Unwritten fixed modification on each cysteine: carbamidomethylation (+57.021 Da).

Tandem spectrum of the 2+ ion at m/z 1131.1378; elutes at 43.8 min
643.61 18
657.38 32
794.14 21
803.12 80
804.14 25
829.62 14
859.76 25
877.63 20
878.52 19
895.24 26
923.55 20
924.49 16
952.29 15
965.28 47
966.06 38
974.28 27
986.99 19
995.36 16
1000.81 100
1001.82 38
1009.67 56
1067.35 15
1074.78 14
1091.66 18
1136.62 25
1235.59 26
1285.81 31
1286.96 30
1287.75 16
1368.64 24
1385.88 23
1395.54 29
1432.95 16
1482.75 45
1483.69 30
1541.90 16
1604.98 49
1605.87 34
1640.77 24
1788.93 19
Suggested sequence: SALALQHRPVVLFGDLAGTAPK (prob. 0.90)
Elemental formula: C103H169N29O28; Calculated monoisotopic mass: 2260.2692 Da; Share of listed intensity explained: 41%; Cleavages seen: 6 of 21; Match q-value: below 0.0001; Species: Homo sapiens
Peak labels: 657.38 -> y7 | 829.62 -> y9 +GD | 877.63 -> b8 | 1285.81 -> b12 | 643.61 -> b12(2+) | 1432.95 -> b13 +F | 1604.98 -> b15 +GD | 803.12 -> b15(2+) | 923.55 -> b18(2+) +LAG | 1009.67 -> b20(2+) +TA | 859.76 -> b16(2+) or b8-18 | 974.28 -> b19(2+) or b9 | 1788.93 -> b17 or y17-17 | 1286.96 -> b12 isotope | 1605.87 -> b15 isotope

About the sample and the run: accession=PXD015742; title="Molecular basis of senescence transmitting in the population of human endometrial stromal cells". The analysed material came from Homo sapiens. The sample: strain: endometrial stromal cells from menstrual blood; material: conditioned medium (secretome); treatment: sublethal H2O2 oxidative stress (senescent); time: 7 days after oxidative stress; medium: serum-free DMEM/F12, 16 h conditioning. Proteolysis was carried out with trypsin. Recorded on LTQ Orbitrap Velos. Expect fragment mass errors of up to 0.5 m/z.